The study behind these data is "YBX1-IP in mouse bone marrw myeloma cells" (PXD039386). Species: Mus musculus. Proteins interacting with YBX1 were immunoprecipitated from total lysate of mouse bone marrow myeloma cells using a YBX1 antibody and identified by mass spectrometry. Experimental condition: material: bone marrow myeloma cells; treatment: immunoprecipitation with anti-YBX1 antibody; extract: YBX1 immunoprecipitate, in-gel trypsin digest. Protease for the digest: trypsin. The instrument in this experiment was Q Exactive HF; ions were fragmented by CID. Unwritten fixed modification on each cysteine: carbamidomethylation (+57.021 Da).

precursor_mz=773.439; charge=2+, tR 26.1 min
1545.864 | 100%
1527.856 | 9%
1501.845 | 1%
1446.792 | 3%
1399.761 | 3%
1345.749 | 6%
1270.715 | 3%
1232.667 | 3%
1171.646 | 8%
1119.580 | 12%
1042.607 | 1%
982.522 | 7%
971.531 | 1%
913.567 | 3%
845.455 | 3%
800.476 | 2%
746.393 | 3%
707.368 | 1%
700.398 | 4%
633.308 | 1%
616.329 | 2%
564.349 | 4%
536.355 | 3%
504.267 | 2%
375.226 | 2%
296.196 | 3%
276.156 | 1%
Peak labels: 276.156 [y2], 375.226 [y3], 504.267 [y4], 633.308 [y5], 746.393 [y6], 845.455 [y7], 982.522 [y8], 1119.580 [y9], 1232.667 [y10], 1345.749 [y11], 1446.792 [y12], 564.349 [b5], 800.476 [b7], 913.567 [b8], 1042.607 [b9], 1171.646 [b10], 1270.715 [b11], 1399.761 [b12], 296.196 [b3-H2O], 536.355 [a5], 1545.864 [p]
What it could be:
1. VTLLHHVLEEVEK (confidence 0.99)
Modified residues: none | Monoisotopic mass: 1544.8562 Da | Protein: Inverted formin-2 (Inf2, Q0GNC1) | Residues: 831-843 | Precursor neutral mass: 1544.863 Da | Order taken from the database: none